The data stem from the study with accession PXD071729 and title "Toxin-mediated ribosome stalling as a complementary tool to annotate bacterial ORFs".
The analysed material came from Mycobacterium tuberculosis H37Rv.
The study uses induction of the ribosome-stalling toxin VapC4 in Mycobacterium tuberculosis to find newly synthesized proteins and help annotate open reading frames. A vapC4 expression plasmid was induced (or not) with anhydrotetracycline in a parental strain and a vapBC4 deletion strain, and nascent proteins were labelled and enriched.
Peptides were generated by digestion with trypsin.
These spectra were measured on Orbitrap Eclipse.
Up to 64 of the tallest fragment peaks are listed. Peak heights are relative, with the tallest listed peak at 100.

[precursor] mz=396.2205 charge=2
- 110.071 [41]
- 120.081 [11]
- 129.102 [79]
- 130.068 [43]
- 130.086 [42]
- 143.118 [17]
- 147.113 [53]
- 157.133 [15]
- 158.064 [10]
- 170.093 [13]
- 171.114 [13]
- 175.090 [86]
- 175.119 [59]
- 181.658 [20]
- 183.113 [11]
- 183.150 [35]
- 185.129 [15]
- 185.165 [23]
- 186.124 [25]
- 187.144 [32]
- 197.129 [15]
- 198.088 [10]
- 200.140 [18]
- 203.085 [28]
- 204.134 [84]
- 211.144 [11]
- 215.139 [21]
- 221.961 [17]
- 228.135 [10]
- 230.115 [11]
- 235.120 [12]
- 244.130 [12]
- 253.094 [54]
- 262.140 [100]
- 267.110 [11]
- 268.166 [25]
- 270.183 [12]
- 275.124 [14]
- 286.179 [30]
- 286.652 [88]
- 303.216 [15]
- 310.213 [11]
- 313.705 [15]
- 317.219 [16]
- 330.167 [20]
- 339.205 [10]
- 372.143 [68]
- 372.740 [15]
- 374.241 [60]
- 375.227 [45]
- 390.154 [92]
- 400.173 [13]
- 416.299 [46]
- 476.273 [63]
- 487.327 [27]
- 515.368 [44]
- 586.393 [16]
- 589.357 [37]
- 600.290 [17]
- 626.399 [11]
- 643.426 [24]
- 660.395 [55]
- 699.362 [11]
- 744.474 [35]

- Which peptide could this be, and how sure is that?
  MALTLDK
Probability correct: 0.99

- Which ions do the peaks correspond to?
  y2+	262.140
a2+	175.090
y1-H2O+	129.102
y4+	476.273
y6+	660.395
y1+	147.113
y3+	375.227
y1-NH3+	130.086
y5+	589.357
y5-H2O++	286.179
b2+	203.085
TLD internal	330.167
y2-H2O+	244.130
Apparently also in the isolation window: DHHPLVIGLGK [z=3] - y2+ 204.134, b2+ 253.094, y3+ 317.219, y4+ 374.241, b3+ 390.154, y5+ 487.327, y6+ 586.393, b5+ 600.290, b6+ 699.362